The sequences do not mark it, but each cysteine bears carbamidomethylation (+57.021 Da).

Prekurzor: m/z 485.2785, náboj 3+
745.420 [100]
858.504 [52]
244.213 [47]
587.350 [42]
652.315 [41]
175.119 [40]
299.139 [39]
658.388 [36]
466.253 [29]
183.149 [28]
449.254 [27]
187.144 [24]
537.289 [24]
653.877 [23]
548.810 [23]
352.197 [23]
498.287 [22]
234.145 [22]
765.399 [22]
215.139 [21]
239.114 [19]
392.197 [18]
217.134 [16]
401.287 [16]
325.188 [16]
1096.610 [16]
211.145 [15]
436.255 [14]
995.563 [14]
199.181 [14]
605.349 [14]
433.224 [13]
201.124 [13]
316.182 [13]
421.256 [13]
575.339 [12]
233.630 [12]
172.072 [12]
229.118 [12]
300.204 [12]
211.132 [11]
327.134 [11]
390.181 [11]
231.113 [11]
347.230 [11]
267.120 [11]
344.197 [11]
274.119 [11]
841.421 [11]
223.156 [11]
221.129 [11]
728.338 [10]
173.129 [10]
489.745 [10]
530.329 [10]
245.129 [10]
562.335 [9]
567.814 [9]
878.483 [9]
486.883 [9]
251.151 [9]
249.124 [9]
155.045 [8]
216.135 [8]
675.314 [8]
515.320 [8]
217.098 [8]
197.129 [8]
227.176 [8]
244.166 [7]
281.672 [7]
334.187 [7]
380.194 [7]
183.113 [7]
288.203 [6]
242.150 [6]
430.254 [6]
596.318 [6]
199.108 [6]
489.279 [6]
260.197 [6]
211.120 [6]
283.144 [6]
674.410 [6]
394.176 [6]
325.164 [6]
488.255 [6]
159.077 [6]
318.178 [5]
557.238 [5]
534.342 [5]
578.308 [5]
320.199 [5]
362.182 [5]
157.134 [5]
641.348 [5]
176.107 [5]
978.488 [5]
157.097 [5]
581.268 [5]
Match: FPITHLSAGELLR
Probability: 99%
Lower-ranked matches: none in contention
Monoisotopic mass: 1452.8089 Da | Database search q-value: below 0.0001 | Protein match: UMP-CMP kinase, putative (EHI_044740, C4LT93) | Precursor neutral mass: 1452.814 Da
Identified fragments: 745.420 = y7+, 858.504 = y8+, 587.350 = y5+, 175.119 = y1+, 658.388 = y6+, 449.254 = int(PITH), 653.877 = y12++, 548.810 = y10++, 352.197 = int(ITH), 498.287 = y9++, 217.134 = a2+, 401.287 = y3+, 1096.610 = y10+, 436.255 = y12+++, 995.563 = y9+, 605.349 = y11++, 530.329 = y4+, 245.129 = b2+, 562.335 = int(PITHL), 334.187 = int(ITH-H2O), 288.203 = y2+, 596.318 = b5+, 489.279 = y9-H2O++, 578.308 = b5-H2O+
Apparently also in the isolation window: YYFTIIDAPGHR [z=3] - 327.134 = b2+, 466.253 = y4+, 537.289 = y5+, 652.315 = y6+, 765.399 = y7+, 878.483 = y8+

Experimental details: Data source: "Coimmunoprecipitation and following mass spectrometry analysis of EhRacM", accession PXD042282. The biological material was derived from Entamoeba histolytica HM-1:IMSS. Sample details: strain: HM-1:IMSS; material: trophozoites; genotype: HA-EhRacM overexpression; treatment: DSP crosslinking; medium: BIS medium; extract: anti-HA co-immunoprecipitation eluate. Proteins were digested with trypsin. Spectrometer: Orbitrap Fusion Lumos.